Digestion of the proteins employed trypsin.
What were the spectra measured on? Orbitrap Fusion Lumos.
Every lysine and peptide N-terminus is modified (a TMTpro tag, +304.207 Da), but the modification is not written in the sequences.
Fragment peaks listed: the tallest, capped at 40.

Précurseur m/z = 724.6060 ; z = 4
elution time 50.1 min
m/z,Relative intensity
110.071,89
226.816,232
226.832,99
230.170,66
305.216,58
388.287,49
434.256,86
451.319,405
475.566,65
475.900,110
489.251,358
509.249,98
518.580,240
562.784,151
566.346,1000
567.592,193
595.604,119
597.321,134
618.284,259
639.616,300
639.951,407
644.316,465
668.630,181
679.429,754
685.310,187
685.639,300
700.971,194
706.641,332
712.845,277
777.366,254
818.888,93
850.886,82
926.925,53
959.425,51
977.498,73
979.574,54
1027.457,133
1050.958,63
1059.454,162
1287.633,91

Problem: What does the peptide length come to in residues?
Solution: 19 residues.

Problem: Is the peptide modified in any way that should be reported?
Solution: Yes, it bears oxidation on M11.

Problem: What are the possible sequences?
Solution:
1) TREGNDFYHEM[Oxidation]TDSNVIDK, probability 99%

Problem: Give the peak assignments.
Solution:
110.07	imm H
305.22	cleaved tag
451.32	y(1)
475.57	b(9)^3+
475.90	b(9)^3+ isotope
489.25	b(6)^2+
518.58	b(10)^3+
562.78	b(7)^2+
566.35	y(2)
567.59	b(11)^3+
639.62	b(13)^3+
639.95	b(13)^3+ isotope
644.32	b(8)^2+
668.63	b(14)^3+
679.43	y(3)
706.64	b(15)^3+
712.85	b(9)^2+
777.37	b(10)^2+
850.89	b(11)^2+
977.50	b(6)
979.57	y(6)
1059.45	b(15)^2+
1287.63	b(8)

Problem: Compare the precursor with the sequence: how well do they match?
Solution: theoretical_mz=724.6073; error=-1.8 ppm.

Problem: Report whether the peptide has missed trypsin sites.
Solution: 1; cleavage was missed after R2.